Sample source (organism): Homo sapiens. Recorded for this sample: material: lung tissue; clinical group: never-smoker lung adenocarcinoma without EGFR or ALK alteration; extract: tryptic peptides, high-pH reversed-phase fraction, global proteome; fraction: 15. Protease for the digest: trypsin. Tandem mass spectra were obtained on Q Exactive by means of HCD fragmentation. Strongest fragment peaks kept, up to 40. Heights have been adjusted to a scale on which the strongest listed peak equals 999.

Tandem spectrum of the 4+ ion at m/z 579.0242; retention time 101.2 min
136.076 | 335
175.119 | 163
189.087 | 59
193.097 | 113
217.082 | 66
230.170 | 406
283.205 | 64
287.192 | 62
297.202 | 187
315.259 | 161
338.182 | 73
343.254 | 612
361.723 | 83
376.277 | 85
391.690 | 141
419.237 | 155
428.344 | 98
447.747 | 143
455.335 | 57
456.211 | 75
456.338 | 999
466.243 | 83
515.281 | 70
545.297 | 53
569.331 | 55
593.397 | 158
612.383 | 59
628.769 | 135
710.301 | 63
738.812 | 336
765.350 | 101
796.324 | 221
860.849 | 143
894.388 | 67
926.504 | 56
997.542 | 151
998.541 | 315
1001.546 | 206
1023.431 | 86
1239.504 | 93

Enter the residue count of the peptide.
16 residues long.

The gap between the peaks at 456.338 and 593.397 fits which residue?
They sit 137.059 apart, and that matches histidine (H) (residue mass 137.059).

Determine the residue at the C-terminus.
That is arginine (R).

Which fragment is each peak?
  456.338 b2
  343.254 b1
  230.170 intact tag
  738.812 y11 2+
  136.076 immonium Y
  796.324 y12 2+
  297.202 b3 2+
  175.119 y1
  315.259 a1
  593.397 b3
  419.237 b5 2+
  860.849 y13 2+
  447.747 b6 2+
  391.690 y5 2+
  628.769 y9 2+
  765.350 y5-NH3
  428.344 a2
  1239.504 y9-NH3
  1023.431 y7-NH3
  361.723 b4 2+
  466.243 y3
  456.211 y6 2+
  338.182 y2
  894.388 y6-NH3
  217.082 int(SE)
  710.301 y10 2+
  189.087 int(SE-CO)

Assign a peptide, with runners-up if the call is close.
1. (tmt)-IIHEDGYSEEEC(cam)RQYR (prob. 0.99)